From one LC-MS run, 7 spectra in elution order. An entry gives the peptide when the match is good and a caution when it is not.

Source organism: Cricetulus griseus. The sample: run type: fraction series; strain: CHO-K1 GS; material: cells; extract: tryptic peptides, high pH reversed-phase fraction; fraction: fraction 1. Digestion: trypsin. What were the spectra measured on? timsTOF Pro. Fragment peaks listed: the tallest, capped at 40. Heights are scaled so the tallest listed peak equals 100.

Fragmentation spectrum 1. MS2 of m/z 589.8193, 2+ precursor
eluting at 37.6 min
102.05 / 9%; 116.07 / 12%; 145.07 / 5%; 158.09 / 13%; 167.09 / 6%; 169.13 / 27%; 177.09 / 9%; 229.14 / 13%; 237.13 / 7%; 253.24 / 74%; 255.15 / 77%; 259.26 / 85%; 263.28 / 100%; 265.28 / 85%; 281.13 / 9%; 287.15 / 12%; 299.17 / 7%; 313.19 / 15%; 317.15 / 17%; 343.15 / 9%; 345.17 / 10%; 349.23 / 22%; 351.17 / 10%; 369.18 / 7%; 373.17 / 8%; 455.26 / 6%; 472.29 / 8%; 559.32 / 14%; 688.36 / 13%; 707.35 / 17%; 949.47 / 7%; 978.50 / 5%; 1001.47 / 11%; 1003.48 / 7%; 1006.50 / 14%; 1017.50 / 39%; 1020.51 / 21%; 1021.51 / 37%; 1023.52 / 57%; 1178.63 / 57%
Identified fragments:
- 472.29: y4
- 559.32: y5 +S
- 688.36: y6 +E
- 707.35: b4
- 158.09: y1-17
- 455.26: y4-17
- 1178.63: precursor
Peptide call: [TMTpro]-GEESPVTR
Posterior probability: 0.90
Other candidates: none

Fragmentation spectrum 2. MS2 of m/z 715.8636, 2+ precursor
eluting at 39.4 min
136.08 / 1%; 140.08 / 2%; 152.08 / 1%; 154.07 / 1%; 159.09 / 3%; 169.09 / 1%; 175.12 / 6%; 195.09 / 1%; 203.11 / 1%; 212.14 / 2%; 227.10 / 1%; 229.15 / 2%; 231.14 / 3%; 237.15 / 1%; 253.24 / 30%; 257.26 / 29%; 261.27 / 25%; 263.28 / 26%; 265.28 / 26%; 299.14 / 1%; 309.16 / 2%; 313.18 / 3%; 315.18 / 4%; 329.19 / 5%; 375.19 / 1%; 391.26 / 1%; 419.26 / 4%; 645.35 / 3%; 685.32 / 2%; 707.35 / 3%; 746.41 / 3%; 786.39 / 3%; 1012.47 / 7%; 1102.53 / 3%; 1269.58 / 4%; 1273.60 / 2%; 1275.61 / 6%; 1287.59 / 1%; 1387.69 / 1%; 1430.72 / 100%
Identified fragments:
- 175.12: y1 +R
- 329.19: y3 +GP
- 685.32: y7
- 1012.47: y10 +PET
- 419.26: b1 +[TMTpro]-N
- 645.35: b3 +PE
- 746.41: b4 +T
- 1102.53: b8
- 391.26: a1
- 707.35: precursor-17(2+)
- 1430.72: precursor
Peptide call: [TMTpro]-NPETPSGDGPR
Posterior probability: 0.90
Other candidates: none

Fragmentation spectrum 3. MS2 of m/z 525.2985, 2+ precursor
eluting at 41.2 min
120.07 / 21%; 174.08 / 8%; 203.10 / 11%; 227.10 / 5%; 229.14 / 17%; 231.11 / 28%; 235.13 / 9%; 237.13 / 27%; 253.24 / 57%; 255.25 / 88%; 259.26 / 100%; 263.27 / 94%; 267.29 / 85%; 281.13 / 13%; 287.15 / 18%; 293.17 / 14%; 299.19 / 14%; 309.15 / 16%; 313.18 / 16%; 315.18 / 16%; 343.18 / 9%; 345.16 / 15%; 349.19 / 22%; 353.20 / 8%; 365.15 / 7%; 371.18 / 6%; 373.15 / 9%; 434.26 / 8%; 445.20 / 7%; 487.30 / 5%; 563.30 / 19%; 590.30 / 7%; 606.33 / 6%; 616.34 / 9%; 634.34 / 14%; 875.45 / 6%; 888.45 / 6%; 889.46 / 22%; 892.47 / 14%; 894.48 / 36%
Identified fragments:
- 487.30: y5
- 616.34: y6 +E
- 434.26: b1 +[TMTpro]-E
- 563.30: b2 +E
- 634.34: b3 +A
Peptide call: [TMTpro]-EEALAGR
Posterior probability: 0.75
Other candidates: [TMTpro]-EAELGAR, 0.05
Another sequence also explains some of the peaks.

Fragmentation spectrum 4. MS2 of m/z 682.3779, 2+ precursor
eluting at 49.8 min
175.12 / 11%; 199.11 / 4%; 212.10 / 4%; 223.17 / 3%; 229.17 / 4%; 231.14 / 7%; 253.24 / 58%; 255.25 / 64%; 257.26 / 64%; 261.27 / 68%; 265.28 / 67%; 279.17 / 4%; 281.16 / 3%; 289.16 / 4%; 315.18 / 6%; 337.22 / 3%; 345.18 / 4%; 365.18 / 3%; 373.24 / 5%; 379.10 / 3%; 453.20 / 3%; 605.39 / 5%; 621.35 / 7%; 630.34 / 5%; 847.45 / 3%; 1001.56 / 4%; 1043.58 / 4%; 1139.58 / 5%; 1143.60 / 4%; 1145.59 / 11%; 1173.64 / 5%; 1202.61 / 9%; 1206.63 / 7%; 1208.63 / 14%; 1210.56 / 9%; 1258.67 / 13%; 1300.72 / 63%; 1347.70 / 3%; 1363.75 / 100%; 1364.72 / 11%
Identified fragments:
- 175.12: y1 +R
- 621.35: b4
- 847.45: b6 +PE
- 1043.58: b8-18
- 1363.75: precursor
Peptide call: [TMTpro]-SSAAPETLQR
Posterior probability: 0.90
Other candidates: none

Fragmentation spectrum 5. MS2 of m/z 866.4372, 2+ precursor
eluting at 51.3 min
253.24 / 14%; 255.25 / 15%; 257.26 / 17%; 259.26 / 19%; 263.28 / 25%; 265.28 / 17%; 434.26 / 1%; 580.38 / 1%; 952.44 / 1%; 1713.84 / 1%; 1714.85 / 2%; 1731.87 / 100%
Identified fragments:
- 434.26: b1 +[TMTpro]-E
- 952.44: b5
- 1731.87: precursor
Peptide call: [TMTpro]-EC[Carbamidomethyl]TQEAEEK[TMTpro]
Posterior probability: 0.90
Other candidates: none

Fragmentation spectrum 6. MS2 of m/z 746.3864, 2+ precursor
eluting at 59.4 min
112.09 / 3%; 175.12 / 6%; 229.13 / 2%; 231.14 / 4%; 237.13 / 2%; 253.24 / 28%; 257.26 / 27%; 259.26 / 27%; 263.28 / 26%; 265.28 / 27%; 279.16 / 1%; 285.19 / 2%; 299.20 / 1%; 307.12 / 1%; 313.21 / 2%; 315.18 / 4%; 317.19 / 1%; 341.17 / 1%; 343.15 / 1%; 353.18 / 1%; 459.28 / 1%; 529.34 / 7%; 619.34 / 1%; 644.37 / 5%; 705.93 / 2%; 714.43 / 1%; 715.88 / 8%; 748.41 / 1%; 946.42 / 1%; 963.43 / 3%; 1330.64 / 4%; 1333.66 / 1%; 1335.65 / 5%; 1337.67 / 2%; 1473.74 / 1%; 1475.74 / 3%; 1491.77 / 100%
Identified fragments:
- 175.12: y1 +R
- 529.34: y4 +LIQ
- 644.37: y5 +D
- 619.34: b3 +[TMTpro]-GQE
- 963.43: b6 +NDD
- 1491.77: precursor
- 112.09: Imm-R-17
Peptide call: [TMTpro]-GQENDDLIQR
Posterior probability: 0.90
Other candidates: none

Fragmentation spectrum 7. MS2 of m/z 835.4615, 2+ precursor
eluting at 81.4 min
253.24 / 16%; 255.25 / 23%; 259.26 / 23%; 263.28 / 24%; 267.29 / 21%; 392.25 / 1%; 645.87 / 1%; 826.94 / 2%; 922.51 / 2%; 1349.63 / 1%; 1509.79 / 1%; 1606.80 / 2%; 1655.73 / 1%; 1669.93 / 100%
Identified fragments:
- 922.51: y5
- 392.25: b1 +[TMTpro]-S
- 826.94: precursor-17(2+)
- 1669.93: precursor
Peptide call: [TMTpro]-SQLDDENLK[TMTpro]
Posterior probability: 0.90
Other candidates: none